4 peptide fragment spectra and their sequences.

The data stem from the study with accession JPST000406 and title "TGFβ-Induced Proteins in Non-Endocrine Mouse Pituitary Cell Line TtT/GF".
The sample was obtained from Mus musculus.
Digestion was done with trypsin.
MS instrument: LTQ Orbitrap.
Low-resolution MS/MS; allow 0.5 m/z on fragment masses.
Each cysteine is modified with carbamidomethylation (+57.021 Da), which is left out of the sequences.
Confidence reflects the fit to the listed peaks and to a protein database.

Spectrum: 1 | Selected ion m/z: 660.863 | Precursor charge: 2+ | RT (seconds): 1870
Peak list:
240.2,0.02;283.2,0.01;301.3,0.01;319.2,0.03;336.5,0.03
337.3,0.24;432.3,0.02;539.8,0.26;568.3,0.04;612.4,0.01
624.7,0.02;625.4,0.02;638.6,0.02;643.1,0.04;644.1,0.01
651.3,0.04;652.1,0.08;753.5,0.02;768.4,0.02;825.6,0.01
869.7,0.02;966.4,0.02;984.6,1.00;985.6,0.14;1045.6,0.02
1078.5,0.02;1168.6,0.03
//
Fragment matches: y2 240.2, y3-H2O 319.2, y3 337.3, b4 568.3, b5-NH3 638.6, parent-H2O++ 652.1, b6 768.4, b7 869.7, b8-H2O 966.4, b8 984.6, b8 M+1 985.6, y9 1045.6, b10 1168.6
Candidates: {"IR[+6.0201]YESLTDPSK[+6.0201]": 0.99}
Precursor neutral mass: 1319.711 Da; Residues whose order the peaks leave open: I1-R2, Y3-E4, S5-L6

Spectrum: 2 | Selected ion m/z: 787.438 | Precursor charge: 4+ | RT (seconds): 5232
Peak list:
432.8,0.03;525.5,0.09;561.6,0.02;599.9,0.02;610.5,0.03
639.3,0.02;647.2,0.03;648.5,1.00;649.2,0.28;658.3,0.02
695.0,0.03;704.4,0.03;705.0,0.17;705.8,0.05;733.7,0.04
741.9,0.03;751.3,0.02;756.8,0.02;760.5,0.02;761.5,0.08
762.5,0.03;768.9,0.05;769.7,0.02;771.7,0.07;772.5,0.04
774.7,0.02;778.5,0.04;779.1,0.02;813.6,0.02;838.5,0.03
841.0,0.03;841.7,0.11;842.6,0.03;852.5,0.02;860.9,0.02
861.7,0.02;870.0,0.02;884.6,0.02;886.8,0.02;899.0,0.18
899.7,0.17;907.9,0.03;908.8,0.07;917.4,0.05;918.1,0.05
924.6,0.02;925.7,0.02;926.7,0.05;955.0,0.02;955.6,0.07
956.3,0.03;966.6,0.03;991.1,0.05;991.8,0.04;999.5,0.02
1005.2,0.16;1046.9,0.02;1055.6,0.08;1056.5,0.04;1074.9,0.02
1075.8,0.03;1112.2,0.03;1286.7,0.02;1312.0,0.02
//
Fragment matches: y4 525.5, y11++ 648.5, y12++ 705.0, y13++ 761.5, y7 838.5, y14++ 841.7, b17++ 870.0, y15++ 899.0, b10 924.6, b18++ 926.7, y16++ 955.6, y17++ 991.1, y28+++ 1005.2, y18++ 1055.6, y19++ 1112.2
Candidates: {"K[+6.0201]DGSASGTTLLEALDCILPPTR[+6.0201]PTDK[+6.0201]PLR[+6.0201]": 0.99}
Precursor neutral mass: 3145.723 Da; Residues whose order the peaks leave open: D2-L10, P19-R22, P23-D25, K26-R29

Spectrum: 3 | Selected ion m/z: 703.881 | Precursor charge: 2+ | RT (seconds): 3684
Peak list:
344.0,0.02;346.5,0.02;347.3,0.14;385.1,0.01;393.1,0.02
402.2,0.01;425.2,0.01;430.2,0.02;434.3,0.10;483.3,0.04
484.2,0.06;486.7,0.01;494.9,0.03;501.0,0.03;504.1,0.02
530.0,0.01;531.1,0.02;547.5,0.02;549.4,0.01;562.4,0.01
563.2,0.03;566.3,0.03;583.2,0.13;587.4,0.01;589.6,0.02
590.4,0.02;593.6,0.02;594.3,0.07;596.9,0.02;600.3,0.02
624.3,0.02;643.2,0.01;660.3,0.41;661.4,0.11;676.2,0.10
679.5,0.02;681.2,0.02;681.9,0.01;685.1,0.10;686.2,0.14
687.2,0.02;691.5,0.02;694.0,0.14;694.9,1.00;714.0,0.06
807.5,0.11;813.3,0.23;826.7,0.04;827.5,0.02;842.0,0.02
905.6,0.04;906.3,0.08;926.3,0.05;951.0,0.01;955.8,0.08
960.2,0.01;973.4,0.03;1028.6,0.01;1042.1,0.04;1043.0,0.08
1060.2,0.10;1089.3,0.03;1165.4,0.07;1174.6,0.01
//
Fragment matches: y3 347.3, y4 434.3, b4-NH3 484.2, b4 501.0, y5 563.2, b5-NH3 or y10++ 583.2, b5 600.3, y6 676.2, parent-H2O++ 694.9, b6-NH3 714.0, y7 807.5, y8 906.3, b8 973.4, b9 1060.2, y10 1165.4
Candidates: {"QICVVMLESPPK[+6.0201]": 0.99}
Precursor neutral mass: 1405.747 Da; Residues whose order the peaks leave open: Q1-I2, C3-V4, P10-K12

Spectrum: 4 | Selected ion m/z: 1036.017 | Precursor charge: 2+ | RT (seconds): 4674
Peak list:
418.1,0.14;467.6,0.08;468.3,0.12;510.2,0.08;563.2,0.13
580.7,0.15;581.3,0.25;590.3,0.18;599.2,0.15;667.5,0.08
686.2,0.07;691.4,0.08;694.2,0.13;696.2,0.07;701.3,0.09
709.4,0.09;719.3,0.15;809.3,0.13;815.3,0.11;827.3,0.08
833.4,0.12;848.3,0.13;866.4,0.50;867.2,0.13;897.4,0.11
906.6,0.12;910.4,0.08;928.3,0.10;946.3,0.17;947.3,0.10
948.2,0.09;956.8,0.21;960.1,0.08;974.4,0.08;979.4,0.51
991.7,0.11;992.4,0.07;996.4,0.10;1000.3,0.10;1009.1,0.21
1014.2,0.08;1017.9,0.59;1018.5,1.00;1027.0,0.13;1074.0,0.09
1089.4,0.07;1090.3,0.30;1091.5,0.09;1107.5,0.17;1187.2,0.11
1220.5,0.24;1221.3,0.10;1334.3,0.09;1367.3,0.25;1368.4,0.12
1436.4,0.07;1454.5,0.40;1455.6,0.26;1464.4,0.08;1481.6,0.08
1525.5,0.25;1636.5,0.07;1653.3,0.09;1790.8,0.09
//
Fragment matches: b5 or y3 418.1, y5 590.3, b7-H2O 599.2, b8-H2O 686.2, y6-H2O 701.3, y6 719.3, y14++ 827.3, y7-H2O 848.3, y7 866.4, y7 M+1 867.2, y16-H2O++ 897.4, y16++ 906.6, b10-H2O 946.3, b10-H2O M+1 947.3, y17++ 956.8, b18++ 960.1, y8 979.4, parent-H2O++ 1027.0, y9-H2O 1089.4, y9 1107.5, y10 1220.5, y12 1454.5, y12 M+1 1455.6, b14 1481.6, b17 1790.8
Candidates: {"GTTGTQASFLQLFEGDHQK[+6.0201]": 0.99}
Precursor neutral mass: 2070.019 Da; Residues whose order the peaks leave open: G1-T2, G4-T5, Q6-A7, S8-F9, G15-H17